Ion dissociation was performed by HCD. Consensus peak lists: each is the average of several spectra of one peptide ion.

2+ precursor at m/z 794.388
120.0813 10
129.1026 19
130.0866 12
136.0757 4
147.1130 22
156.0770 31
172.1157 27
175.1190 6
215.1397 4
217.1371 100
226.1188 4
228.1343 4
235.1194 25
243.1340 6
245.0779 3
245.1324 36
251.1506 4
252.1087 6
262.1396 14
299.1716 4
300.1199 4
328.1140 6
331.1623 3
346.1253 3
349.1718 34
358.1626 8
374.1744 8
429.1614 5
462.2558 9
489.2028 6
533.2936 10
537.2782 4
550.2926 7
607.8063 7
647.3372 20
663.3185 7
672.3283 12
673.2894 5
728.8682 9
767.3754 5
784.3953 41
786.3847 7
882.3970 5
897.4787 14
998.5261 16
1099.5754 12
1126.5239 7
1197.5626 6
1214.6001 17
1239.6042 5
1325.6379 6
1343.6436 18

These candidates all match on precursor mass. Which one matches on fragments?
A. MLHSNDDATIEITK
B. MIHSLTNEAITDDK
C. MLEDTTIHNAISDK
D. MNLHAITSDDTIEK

Option C, MLEDTTIHNAISDK.

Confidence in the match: 0.99
Peak labels: y1 (147.1130) | y2 (262.1396) | y3 (349.1718) | y4 (462.2558) | y5 (533.2936) | y6 (647.3372) | y7 (784.3953) | y8 (897.4787) | y9 (998.5261) | y10 (1099.5754) | y10++ (550.2926) | y11 (1214.6001) | y11++ (607.8063) | y12 (1343.6436) | y12++ (672.3283) | y13++ (728.8682) | b2 (245.1324) | b3 (374.1744) | b4 (489.2028) | b10 (1126.5239) | b11 (1239.6042) | y1-H2O (129.1026) | y1-NH3 (130.0866) | y3-H2O (331.1623) | y7-NH3 (767.3754) | y12-H2O (1325.6379) | y12-H2O++ (663.3185) | b6-H2O (673.2894) | a2 (217.1371) | internal TI (215.1397) | internal LE (243.1340) | internal ED (245.0779) | internal IH (251.1506) | internal HN (252.1087) | internal NAI (299.1716) | internal EDT-H2O (328.1140) | internal EDT (346.1253) | internal LED (358.1626)